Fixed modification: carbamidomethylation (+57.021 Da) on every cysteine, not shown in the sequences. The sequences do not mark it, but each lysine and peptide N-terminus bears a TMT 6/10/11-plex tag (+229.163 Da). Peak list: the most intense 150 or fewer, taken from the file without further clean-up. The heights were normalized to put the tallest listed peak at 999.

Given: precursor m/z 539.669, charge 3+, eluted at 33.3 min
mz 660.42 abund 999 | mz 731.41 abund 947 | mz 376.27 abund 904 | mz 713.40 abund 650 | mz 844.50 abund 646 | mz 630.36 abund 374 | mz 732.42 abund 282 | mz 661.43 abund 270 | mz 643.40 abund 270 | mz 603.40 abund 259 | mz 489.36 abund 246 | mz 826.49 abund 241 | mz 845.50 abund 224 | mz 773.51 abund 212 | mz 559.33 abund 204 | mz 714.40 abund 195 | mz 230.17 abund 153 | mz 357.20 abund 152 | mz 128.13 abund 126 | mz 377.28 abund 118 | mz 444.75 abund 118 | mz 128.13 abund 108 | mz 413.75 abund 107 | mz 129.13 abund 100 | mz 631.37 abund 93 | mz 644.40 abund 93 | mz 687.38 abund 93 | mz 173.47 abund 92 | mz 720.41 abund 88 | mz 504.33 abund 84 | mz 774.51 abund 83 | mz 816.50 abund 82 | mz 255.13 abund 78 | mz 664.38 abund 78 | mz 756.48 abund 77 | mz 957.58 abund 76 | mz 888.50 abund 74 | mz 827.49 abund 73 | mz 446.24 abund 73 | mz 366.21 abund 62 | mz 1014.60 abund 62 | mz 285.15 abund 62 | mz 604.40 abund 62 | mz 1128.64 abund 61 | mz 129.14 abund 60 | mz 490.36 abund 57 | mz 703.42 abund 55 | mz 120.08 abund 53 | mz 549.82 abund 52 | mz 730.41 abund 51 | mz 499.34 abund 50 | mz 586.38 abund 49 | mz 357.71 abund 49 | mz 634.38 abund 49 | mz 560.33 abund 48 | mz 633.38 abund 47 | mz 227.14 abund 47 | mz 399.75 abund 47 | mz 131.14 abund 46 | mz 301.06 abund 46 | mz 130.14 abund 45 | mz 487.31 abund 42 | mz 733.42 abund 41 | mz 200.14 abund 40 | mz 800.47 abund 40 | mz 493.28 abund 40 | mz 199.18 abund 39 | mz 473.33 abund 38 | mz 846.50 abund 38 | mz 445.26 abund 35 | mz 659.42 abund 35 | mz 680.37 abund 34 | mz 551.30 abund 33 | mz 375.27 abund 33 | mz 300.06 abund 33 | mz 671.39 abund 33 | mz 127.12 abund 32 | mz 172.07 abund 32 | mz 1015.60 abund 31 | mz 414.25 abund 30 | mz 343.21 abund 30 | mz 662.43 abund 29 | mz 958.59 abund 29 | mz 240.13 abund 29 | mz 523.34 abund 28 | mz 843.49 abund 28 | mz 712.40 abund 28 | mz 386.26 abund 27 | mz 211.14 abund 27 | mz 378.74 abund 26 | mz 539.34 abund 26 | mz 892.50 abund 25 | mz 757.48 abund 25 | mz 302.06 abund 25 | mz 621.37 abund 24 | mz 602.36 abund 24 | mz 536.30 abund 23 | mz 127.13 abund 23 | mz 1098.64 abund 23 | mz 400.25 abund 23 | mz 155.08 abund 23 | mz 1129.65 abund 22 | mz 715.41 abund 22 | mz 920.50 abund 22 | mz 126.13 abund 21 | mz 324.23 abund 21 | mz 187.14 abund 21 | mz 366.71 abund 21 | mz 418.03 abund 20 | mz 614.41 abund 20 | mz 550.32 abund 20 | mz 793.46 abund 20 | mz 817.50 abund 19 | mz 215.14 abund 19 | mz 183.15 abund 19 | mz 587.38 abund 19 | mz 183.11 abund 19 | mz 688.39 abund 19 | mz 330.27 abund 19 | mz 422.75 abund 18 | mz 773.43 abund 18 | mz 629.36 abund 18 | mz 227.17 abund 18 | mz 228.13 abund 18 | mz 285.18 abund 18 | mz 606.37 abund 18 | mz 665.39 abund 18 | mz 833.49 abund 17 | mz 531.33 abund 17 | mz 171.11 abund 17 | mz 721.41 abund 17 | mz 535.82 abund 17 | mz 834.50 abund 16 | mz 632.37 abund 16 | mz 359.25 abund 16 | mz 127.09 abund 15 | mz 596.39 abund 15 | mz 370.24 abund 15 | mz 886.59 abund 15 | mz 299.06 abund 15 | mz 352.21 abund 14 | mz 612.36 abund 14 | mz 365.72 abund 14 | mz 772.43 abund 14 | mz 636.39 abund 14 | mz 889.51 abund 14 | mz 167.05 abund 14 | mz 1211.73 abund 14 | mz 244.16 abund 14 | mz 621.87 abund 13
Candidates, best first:
1. SELATLLGNIK	very high
Mods: only the fixed ones
Formula: C67[13C]8H131N15[15N]2O21
Theoretical neutral mass: 1615.9915 Da
Bonds covered: 9 of 10
Protein: Putative actin cross-linking protein (CTHT_0070720, G0SFG4)
Protein positions: 455-465
Precursor neutral mass: 1615.985 Da
Fragment matches:
376.27,y1
489.36,y2
603.40,y3
660.42,y4
773.51,y5
886.59,y6
446.24,b2
559.33,b3
630.36,b4
731.41,b5
844.50,b6
957.58,b7
1014.60,b8
1128.64,b9
359.25,y1-NH3
643.40,y4-NH3
756.48,y5-NH3
378.74,y5-NH3^2+
612.36,b4-H2O
713.40,b5-H2O
826.49,b6-H2O
531.33,a3
703.42,a5
816.50,a6
171.11,int(LG)
172.07,int(GN)
187.14,int(TL-CO)
199.18,int(LL-CO)
200.14,int(NI-CO)
215.14,int(TL)
227.17,int(LL)
228.13,int(NI)
285.15,int(LGN)
230.17,intact tag
126.13,tag reporter
127.12,tag reporter
127.13,tag reporter
128.13,tag reporter
128.13,tag reporter
129.13,tag reporter
129.14,tag reporter
130.14,tag reporter
131.14,tag reporter
377.28,y1 isotope
490.36,y2 isotope
560.33,b3 isotope
604.40,y3 isotope
631.37,b4 isotope
632.37,b4 2nd isotope
644.40,y4-NH3 isotope
661.43,y4 isotope
662.43,y4 2nd isotope
714.40,b5-H2O isotope
715.41,b5-H2O 2nd isotope
732.42,b5 isotope
733.42,b5 2nd isotope
757.48,y5-NH3 isotope
774.51,y5 isotope
817.50,a6 isotope
827.49,b6-H2O isotope
845.50,b6 isotope
846.50,b6 2nd isotope
958.59,b7 isotope
1015.60,b8 isotope
1129.65,b9 isotope

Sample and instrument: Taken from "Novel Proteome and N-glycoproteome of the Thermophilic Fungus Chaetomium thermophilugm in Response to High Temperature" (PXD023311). Source organism: Thermochaetoides thermophila. Sample details: strain: CGMCC 3.17990; material: mycelium; medium: CCM medium; time: 3 days growth; temperature: 30, 50 and 55 °C mixed in one TMT set; fraction: 3. Proteins were proteolysed with trypsin. Acquisition details: instrument Q Exactive Plus, fragmentation HCD.